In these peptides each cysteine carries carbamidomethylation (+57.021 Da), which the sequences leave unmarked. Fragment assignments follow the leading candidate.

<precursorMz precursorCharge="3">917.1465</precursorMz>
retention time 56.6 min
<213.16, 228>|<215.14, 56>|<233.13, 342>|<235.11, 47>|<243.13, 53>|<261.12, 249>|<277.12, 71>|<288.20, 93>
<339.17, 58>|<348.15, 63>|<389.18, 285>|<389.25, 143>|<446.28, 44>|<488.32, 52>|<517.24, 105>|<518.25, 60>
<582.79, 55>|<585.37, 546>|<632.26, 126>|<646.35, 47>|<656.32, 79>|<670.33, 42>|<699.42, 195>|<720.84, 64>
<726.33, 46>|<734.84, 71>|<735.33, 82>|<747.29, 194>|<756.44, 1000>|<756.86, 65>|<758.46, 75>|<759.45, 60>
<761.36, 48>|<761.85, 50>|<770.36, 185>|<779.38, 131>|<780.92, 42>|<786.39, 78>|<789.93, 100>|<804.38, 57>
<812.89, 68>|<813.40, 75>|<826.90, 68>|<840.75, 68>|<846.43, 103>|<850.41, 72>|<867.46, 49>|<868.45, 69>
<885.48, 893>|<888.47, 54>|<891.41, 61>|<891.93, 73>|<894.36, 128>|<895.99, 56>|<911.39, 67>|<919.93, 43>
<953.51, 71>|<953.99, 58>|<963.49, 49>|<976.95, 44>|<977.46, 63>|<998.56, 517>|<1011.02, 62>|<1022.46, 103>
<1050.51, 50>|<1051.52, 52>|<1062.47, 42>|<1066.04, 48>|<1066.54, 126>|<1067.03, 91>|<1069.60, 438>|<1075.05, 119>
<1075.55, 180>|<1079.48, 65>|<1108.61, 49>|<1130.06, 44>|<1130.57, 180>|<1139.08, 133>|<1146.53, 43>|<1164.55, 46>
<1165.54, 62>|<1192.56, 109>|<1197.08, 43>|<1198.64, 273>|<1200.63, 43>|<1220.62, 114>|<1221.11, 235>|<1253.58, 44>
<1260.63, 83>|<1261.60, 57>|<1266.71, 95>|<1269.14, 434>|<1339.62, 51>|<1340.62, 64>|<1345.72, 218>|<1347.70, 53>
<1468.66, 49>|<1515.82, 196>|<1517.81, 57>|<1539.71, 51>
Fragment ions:
213.16 b2
215.14 int. TI
233.13 int. PY-28
243.13 int. LE
261.12 int. PY
277.12 int. FE
288.20 y2
348.15 int. FEA
389.18 int. PYQ
389.25 y3
446.28 int. FKGL
488.32 y4
517.24 int. PYQQ
585.37 y5
632.26 int. PYQQD
699.42 y6
747.29 int. PYQQDD
756.44 y7
846.43 y22(3+)
867.46 y8-18
868.45 y8-17
885.48 y8
895.99 y16(2+)
953.51 y17(2+)
998.56 y9
1011.02 y18(2+)
1066.04 y19-18(2+)
1066.54 y19-17(2+)
1069.60 y10
1075.05 y19(2+)
1075.55 y19(2+) M+1
1130.06 y20-18(2+)
1130.57 y20-17(2+)
1139.08 y20(2+)
1198.64 y11
1220.62 y21(2+)
1260.63 y22-17(2+)
1269.14 y22(2+)
1345.72 y12
1515.82 y14
Best hit: VLPYQQDDFKGLFEALEGNPVTIR
Certainty: high, 99%
Not ruled out: nothing close
Elemental formula: C126H193N31O38 | Calculated monoisotopic mass: 2748.4123 Da | Bond coverage: 19 of 23 | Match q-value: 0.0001 | Precursor neutral mass: 2748.418 Da | Residues whose order the peaks leave open: V1-L2, F9-K10, G11-L12, I23-R24

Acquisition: For digestion, trypsin was used.